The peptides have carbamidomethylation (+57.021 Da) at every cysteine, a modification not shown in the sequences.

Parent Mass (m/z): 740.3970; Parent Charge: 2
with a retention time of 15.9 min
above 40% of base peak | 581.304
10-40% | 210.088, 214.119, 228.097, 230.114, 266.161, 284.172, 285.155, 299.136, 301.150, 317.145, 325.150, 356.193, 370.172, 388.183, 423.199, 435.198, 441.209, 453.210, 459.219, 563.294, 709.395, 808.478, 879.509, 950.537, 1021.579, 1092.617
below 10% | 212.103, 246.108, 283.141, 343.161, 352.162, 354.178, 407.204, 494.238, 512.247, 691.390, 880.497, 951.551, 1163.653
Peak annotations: {"y2 +HK": 284.172, "y5 +PAE": 581.304, "y6 +K": 709.395, "y8 +AV": 879.509, "y9 +A": 950.537, "y10 +A": 1021.579, "y11 +A": 1092.617, "y12 +A": 1163.653, "b3 +ASS": 246.108, "b4 +A": 317.145, "b5 +A": 388.183, "b6 +A": 459.219, "y2-18": 266.161, "y5-18": 563.294, "y6-18": 691.390, "b3-18": 228.097, "b4-18": 299.136, "b5-18": 370.172, "b6-18": 441.209, "b7-18": 512.247, "int SAA-18": 212.103, "int AAA": 214.119, "int SAA": 230.114, "int AAAA": 285.155, "int SAAA": 301.150, "int PAEH": 435.198}
Putative peptide: ASSAAAAAAVKPAEHK
ID confidence: 99%
Lower-ranked matches: none
Formula: C63H106N20O21
Explained intensity: 82%
Termini: one end was not made by the enzyme
Residues whose order the peaks leave open: A1-S3, A9-V10, P12-E14, H15-K16

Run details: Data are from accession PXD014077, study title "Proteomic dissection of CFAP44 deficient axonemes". The analysed material came from Leishmania mexicana MHOM/GT/2001/U1103. The sample: strain: MHOM/GT/2001/U1103 Cas9 T7; material: flagellar skeletons (axonemes) of promastigotes; genotype: parental (Cas9 T7); extract: detergent- and salt-insoluble flagellar skeleton fraction. Digestion: trypsin. MS instrument: Q Exactive | fragmentation: HCD.